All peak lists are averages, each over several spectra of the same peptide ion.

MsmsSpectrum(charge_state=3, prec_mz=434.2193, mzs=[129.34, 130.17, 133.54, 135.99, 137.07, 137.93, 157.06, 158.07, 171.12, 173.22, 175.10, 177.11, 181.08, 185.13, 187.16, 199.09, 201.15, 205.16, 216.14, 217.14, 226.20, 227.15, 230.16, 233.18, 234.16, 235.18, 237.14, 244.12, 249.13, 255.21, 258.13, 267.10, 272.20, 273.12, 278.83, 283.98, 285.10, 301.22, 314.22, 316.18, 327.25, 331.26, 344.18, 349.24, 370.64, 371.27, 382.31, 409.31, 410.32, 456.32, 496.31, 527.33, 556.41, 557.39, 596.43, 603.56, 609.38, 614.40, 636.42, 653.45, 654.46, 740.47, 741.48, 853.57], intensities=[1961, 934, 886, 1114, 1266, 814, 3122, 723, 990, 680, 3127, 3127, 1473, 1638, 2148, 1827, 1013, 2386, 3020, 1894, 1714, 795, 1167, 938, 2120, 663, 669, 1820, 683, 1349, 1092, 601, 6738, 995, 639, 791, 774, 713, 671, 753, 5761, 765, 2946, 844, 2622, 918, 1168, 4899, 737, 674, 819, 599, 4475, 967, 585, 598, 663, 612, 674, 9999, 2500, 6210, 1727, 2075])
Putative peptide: NEGFLSPFHPR
Estimated probability: 99%
Alternatives: none
PTMs: none
Elemental formula: C60H85N17O16
Theoretical neutral mass: 1299.6360 Da
Explained intensity: 56%
Residues whose order the peaks leave open: N1-E2
Fragment assignments: {"y1": 175.10, "y2": 272.20, "y3": 409.31, "y3^2+": 205.16, "y4": 556.41, "y4^2+": 278.83, "y5": 653.45, "y5^2+": 327.25, "y6": 740.47, "y6^2+": 370.64, "y7": 853.57, "b2": 244.12, "b3": 301.22, "y2-NH3": 255.21, "y5-NH3": 636.42, "b2-H2O": 226.20, "a2": 216.14, "y3 isotope": 410.32, "y4 isotope": 557.39, "y5 isotope": 654.46, "y6 isotope": 741.48}

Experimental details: The biological source of the sample is Zea mays. The spectra were recorded with HCD fragmentation. Fragments were measured at unit resolution, so match them within 0.5 m/z.